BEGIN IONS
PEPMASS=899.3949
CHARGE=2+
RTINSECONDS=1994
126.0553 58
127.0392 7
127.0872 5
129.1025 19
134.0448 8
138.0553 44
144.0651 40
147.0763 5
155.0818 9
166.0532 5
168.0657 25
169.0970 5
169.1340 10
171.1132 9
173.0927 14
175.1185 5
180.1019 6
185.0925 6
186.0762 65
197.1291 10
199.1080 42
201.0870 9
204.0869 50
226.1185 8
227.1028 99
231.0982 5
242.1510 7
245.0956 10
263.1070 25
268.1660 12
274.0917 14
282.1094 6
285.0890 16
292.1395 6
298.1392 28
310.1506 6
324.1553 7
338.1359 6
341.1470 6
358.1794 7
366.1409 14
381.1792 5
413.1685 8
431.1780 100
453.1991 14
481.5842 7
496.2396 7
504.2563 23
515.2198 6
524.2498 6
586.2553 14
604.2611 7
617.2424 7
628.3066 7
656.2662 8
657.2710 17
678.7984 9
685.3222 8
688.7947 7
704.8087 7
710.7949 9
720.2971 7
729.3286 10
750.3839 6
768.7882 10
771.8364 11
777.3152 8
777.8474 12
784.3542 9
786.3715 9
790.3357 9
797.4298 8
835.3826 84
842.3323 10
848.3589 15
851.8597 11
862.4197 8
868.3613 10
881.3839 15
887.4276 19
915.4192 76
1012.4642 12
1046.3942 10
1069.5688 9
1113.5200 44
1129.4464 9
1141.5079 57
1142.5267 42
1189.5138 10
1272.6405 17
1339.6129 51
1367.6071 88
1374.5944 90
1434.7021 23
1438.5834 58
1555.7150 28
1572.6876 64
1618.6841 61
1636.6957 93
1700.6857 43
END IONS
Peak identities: 134.0448 y1 | 431.1780 y4 | 657.2710 y6 | 628.3066 b6 | 786.3715 b8 | 915.4192 b9 | 1012.4642 b10 | 1141.5079 b11 | 1367.6071 b13 | 413.1685 y4-H2O | 887.4276 a9 | 1113.5200 a11 | 1339.6129 a13
Putative peptide: DRVAGESAEPEPEPEAD (strong)
Mods: none
Elemental formula: C73H112N20O33
Precursor mass error: +2.9 ppm
From protein: Transforming growth factor beta-1 proprotein (TGFB1, P01137)
Residues whose order the peaks leave open: D1-E6, S7-A8, P12-E13, P14-A16

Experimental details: The analysed material came from Homo sapiens. Note that the peptides were measured with no protease digestion. Instrument: Q Exactive.